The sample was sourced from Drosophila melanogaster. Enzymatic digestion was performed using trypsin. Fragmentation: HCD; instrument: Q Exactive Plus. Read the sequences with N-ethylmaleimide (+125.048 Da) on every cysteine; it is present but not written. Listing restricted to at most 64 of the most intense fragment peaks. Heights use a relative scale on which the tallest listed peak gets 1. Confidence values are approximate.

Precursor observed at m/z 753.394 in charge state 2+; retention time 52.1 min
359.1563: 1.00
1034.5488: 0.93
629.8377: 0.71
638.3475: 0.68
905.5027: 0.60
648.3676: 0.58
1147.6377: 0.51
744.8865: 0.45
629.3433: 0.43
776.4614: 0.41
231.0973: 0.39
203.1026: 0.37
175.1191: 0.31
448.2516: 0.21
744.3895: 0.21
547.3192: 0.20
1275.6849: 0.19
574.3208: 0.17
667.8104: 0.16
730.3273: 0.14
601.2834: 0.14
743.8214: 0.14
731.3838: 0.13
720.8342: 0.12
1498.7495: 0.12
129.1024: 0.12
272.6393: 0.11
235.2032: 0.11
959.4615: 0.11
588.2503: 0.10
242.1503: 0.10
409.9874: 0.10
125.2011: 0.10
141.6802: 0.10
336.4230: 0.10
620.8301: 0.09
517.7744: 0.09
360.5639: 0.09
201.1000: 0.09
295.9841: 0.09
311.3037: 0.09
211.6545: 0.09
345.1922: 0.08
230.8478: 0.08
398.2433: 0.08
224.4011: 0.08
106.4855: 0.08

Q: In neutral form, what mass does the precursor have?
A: 1504.773 Da, calculated as (m/z − 1.00728) × 2.

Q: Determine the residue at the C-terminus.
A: R, arginine.

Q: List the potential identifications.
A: TEQLEEKTVATTR
Estimated probability: 99%
Runners-up: n/a

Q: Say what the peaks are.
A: 175.1191 is y1, 203.1026 is a2, 231.0973 is b2, 242.1503 is internal QL, 359.1563 is b3, 448.2516 is y4, 517.7744 is y9^2, 547.3192 is y5, 574.3208 is y10^2, 601.2834 is b5, 629.3433 is y11-H2O^2, 629.8377 is y11-NH3^2, 638.3475 is y11^2, 648.3676 is y6, 730.3273 is b6, 744.3895 is precursor-H2O^2, 744.8865 is precursor-NH3^2, 776.4614 is y7, 905.5027 is y8, 959.4615 is b8, 1034.5488 is y9, 1147.6377 is y10, 1275.6849 is y11

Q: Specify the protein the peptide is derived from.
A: Protein 4.1 homolog (cora, Q9V8R9), residues 1515 to 1527 (shared; other genes: 1).

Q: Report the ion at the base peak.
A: m/z 359.1563 is b3: the first 3 residues (TEQ), charge 1+.

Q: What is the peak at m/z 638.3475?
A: Peak m/z 638.3475 -> y11^2: the last 11 residues (QLEEKTVATTR), charge 2+.

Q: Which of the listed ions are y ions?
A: y1, y4, y5, y6, y7, y8, y9, y10 and y11.